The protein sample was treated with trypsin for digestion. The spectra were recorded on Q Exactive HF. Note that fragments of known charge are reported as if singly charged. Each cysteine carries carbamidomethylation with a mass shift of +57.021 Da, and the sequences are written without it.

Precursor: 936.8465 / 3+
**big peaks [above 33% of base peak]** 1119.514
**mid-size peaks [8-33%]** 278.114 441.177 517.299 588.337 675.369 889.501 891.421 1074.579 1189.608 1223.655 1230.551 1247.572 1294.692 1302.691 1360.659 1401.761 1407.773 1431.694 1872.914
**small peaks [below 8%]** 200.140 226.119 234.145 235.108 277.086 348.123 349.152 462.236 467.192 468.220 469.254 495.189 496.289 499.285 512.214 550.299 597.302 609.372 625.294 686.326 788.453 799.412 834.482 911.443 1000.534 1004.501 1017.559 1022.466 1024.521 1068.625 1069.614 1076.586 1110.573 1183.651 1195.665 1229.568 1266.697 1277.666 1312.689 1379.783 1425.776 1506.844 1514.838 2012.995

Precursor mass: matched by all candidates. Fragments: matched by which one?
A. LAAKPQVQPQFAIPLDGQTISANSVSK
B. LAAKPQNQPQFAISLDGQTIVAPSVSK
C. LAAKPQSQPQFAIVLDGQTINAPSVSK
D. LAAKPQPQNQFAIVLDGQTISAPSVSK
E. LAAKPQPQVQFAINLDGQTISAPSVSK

It's D: LAAKPQPQNQFAIVLDGQTISAPSVSK.

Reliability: 0.99
Assignments: y2 +SK 234.145, y5 +PSV 517.299, y6 +A 588.337, y7 +S 675.369, y8 +I 788.453, y9 +T 889.501, y10 +Q 1017.559, y11 +G 1074.579, y12 +D 1189.608, y13 +L 1302.691, y14 +V 1401.761, y15 +I 1514.838, b6 609.372, b8 +PQ 834.482, b10 +NQ 1076.586, b11 +F 1223.655, b12 +A 1294.692, b13 +I 1407.773, b14 +V 1506.844, y5-H2O 499.285, y10-NH3 1000.534, b12-NH3 1277.666, a11 1195.665, a12 1266.697, a13 1379.783, int(QPQN) 468.220, int(PQNQFA) 686.326